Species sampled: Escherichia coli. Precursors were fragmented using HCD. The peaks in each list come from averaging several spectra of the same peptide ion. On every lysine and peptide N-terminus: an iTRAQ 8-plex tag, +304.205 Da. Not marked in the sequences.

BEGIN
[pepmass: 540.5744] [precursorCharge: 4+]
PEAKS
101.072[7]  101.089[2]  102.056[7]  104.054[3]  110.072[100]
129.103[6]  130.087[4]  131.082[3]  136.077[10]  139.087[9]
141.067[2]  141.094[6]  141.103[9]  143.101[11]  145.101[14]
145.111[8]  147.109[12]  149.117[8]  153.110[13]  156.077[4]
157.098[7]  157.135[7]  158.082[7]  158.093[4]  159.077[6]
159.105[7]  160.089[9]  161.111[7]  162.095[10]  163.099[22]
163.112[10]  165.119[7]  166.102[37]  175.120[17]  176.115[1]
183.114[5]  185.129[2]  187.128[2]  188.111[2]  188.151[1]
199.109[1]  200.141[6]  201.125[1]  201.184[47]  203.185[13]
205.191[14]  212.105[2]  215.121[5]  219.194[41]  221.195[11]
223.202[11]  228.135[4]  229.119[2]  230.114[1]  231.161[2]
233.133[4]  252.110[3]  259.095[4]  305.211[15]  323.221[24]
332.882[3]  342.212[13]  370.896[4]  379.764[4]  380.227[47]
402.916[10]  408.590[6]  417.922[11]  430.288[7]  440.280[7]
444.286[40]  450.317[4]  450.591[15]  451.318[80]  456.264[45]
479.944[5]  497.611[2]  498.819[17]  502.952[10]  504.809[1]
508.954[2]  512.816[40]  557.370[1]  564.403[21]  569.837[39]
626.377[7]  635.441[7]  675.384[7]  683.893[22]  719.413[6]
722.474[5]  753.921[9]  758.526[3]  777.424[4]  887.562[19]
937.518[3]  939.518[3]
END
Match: RLLAEHNLDASAIK, 0.99
Modified residues: only the fixed ones | Elemental formula: C81[13C]14H163N27[15N]2O27 | Theoretical neutral mass: 2158.2684 Da | Bonds covered: 11 of 13 | Source protein: Dihydrolipoyllysine-residue succinyltransferase component of 2-oxoglutarate dehydrogenase complex (sucB, P0AFG6) | Protein positions: 120-133 | Order not fixed by the main ion series: L2-A4
Fragment annotation: 102.056 = immonium E, 110.072 = immonium H, 131.082 = internal AS-CO, 141.067 = internal AS-H2O, 157.135 = internal LA-CO, 159.077 = internal AS, 185.129 = internal LA, 200.141 = internal NL-CO, 201.125 = internal LD-CO, 212.105 = internal ASA-H2O, 228.135 = internal NL, 229.119 = internal LD, 230.114 = internal ASA, 231.161 = b1 2+, 252.110 = internal HN, 305.211 = whole tag, 342.212 = b6 3+, 379.764 = b4 2+, 380.227 = b7 3+, 417.922 = b8 3+, 444.286 = b5 2+, 451.318 = y1, 456.264 = b9 3+, 479.944 = b10 3+, 508.954 = b11 3+, 512.816 = b6 2+, 557.370 = b2-NH3, 564.403 = y2, 569.837 = b7 2+, 626.377 = b8 2+, 635.441 = y3, 675.384 = b9-NH3 2+, 683.893 = b9 2+, 719.413 = b10 2+, 722.474 = y4, 753.921 = b11-H2O 2+, 758.526 = b4, 887.562 = b5